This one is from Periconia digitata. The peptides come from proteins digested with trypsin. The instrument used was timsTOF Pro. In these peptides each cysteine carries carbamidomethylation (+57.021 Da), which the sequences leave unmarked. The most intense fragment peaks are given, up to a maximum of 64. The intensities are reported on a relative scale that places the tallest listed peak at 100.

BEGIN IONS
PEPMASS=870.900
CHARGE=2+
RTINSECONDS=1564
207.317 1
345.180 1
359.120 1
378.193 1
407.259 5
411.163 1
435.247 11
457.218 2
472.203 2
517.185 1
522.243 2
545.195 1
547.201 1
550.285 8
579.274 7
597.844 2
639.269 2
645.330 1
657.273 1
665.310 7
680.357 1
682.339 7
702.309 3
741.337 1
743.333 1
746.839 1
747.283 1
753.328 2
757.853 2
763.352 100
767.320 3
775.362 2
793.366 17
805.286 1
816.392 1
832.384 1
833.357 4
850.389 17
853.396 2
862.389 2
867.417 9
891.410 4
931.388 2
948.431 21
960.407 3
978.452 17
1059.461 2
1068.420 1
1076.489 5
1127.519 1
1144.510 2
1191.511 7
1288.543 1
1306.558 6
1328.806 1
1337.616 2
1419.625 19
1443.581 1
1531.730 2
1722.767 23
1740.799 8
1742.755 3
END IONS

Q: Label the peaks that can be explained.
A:
359.120 DDQ internal
378.193 y4
472.203 LDDQ internal
522.243 y6
550.285 b5
579.274 y7
665.310 b6
682.339 PLLDDQ internal
757.853 y16-18^2
763.352 y9
775.362 b7-18
793.366 b7
832.384 b8-18
833.357 b8-17
850.389 b8
862.389 precursor-17^2
891.410 y10
948.431 y11
978.452 b9
1059.461 y12-17
1076.489 y12
1144.510 b11-18
1191.511 y13
1419.625 y15
1740.799 precursor

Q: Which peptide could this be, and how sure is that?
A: [Gln->pyro-Glu]-QPLLDDQGQPSGSGSGSK
ID confidence: very strong
Next best: -

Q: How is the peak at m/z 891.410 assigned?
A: Peak m/z 891.410 -> y10: the last 10 residues (QPSGSGSGSK), charge 1+.

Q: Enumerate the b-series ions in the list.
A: b5, b6, b7, b8 and b9.